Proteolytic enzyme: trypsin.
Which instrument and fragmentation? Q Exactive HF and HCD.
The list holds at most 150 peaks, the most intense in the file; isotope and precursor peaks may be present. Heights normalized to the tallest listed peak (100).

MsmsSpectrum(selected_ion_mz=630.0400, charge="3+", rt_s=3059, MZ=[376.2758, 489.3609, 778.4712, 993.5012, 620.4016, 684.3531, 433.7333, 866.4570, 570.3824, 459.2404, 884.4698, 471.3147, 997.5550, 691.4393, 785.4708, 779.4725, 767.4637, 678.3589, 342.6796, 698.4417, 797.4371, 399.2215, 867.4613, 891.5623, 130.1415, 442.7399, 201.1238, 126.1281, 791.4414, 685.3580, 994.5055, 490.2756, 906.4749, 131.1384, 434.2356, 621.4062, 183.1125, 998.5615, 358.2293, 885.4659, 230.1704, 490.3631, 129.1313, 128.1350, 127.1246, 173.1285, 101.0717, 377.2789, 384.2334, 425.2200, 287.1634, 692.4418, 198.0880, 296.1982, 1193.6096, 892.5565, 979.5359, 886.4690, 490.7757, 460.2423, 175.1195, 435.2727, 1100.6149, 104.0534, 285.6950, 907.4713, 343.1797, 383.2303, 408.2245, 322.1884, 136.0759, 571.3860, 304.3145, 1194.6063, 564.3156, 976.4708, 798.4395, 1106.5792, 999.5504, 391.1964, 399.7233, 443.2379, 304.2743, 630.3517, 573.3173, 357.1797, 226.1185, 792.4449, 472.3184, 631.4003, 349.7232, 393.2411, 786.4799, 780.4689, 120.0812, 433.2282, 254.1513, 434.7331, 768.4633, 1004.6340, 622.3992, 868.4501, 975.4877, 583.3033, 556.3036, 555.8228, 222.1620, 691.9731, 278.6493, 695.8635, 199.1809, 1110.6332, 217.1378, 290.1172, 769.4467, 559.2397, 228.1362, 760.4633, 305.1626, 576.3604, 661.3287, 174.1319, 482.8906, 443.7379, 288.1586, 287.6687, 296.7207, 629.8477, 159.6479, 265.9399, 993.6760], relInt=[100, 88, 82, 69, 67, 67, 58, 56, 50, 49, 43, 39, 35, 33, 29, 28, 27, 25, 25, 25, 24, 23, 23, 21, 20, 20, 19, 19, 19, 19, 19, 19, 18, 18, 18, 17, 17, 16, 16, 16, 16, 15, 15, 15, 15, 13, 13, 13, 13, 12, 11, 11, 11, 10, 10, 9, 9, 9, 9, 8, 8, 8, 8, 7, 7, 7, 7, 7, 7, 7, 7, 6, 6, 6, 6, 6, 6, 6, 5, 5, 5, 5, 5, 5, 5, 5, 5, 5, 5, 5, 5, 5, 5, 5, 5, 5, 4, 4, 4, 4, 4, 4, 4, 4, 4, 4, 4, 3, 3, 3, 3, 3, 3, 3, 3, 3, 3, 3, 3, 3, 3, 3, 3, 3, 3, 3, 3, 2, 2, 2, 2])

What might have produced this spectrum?
[+229.1629]-NDPQLSLISAMIK[+229.1629] (0.99)

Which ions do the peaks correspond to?
376.2758 (y1), 489.3609 (y2), 620.4016 (y3), 691.4393 (y4), 778.4712 (y5), 891.5623 (y6), 1004.6340 (y7), 459.2404 (b2), 684.3531 (b4), 797.4371 (b5), 884.4698 (b6), 997.5550 (b7), 1110.6332 (b8), 760.4633 (y5-18), 866.4570 (b6-18), 979.5359 (b7-18), 769.4467 (a5), 173.1285 (int LS-28), 183.1125 (int LS-18), 201.1238 (int LS), 226.1185 (int PQ), 290.1172 (int SAM), 101.0717 (immonium Q), 104.0534 (immonium M), 230.1704 (cleaved tag), 126.1281 (tag reporter), 127.1246 (tag reporter), 128.1350 (tag reporter), 129.1313 (tag reporter), 130.1415 (tag reporter), 131.1384 (tag reporter), 174.1319 (int LS-28 isotope), 377.2789 (y1 isotope), 460.2423 (b2 isotope), 490.3631 (y2 isotope), 621.4062 (y3 isotope), 685.3580 (b4 isotope), 692.4418 (y4 isotope), 779.4725 (y5 isotope), 780.4689 (y5 2nd isotope), 798.4395 (b5 isotope), 867.4613 (b6-18 isotope), 885.4659 (b6 isotope), 886.4690 (b6 2nd isotope), 998.5615 (b7 isotope)

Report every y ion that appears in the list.
y1, y2, y3, y4, y5, y6 and y7.